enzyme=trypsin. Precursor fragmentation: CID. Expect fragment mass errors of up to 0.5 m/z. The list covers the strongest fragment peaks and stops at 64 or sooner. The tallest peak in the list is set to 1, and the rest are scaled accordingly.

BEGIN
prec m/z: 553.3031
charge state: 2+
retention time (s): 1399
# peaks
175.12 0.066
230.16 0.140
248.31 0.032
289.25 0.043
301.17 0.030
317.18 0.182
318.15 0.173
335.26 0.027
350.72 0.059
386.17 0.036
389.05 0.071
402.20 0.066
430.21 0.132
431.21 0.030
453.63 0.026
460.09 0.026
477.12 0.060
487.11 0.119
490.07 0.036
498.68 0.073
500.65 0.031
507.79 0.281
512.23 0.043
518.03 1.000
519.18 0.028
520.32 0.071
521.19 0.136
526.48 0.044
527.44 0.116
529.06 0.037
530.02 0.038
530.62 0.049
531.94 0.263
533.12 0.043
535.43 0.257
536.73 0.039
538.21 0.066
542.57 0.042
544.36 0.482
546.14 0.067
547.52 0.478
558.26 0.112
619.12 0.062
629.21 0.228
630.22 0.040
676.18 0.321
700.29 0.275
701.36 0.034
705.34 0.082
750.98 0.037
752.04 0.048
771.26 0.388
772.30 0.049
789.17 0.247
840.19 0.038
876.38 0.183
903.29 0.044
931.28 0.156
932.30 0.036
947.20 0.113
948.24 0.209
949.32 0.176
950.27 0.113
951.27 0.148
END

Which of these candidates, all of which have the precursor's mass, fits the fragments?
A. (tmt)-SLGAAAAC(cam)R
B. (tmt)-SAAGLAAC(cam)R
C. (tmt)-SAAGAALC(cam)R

A.

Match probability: 99%
Assigned peaks: 317.18 b1 | 389.05 y3-NH3 | 402.20 a2 | 430.21 b2 | 431.21 b2 iso1 | 460.09 y4-NH3 | 477.12 y4 | 487.11 b3 | 544.36 precursor-H2O++ | 558.26 b4 | 619.12 y6 | 629.21 b5 | 630.22 b5 iso1 | 676.18 y7 | 700.29 b6 | 701.36 b6 iso1 | 771.26 b7 | 789.17 y8 | 903.29 a8 | 931.28 b8 | 932.30 b8 iso1